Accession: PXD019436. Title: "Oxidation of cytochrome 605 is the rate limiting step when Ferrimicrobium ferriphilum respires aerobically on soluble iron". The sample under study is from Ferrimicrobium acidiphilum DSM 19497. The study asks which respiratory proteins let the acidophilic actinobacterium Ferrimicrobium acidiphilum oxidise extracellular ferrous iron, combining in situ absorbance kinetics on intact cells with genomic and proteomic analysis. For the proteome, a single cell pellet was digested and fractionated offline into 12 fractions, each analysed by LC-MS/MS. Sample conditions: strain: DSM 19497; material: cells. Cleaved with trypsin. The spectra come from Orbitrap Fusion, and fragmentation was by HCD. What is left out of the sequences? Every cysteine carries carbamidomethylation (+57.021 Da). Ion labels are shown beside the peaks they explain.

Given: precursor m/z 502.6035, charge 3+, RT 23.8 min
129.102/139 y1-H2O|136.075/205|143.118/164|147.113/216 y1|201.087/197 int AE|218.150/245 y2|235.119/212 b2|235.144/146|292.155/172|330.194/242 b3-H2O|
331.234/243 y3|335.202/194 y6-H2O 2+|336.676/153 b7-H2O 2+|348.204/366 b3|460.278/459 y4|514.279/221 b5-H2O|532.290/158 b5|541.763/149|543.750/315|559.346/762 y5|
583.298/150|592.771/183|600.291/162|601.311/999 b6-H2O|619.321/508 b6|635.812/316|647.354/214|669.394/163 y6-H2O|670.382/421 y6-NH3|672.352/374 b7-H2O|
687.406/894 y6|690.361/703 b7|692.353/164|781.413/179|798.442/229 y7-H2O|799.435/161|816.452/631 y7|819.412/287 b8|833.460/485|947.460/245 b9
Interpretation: HPLPSSAEQVELAK
Conf.: 99%
Modified residues: none | Explained intensity: 75% | Cleavages seen: 11 of 13 | Measured neutral mass: 1504.789 Da | Order taken from the database: H1-P2, P4-S5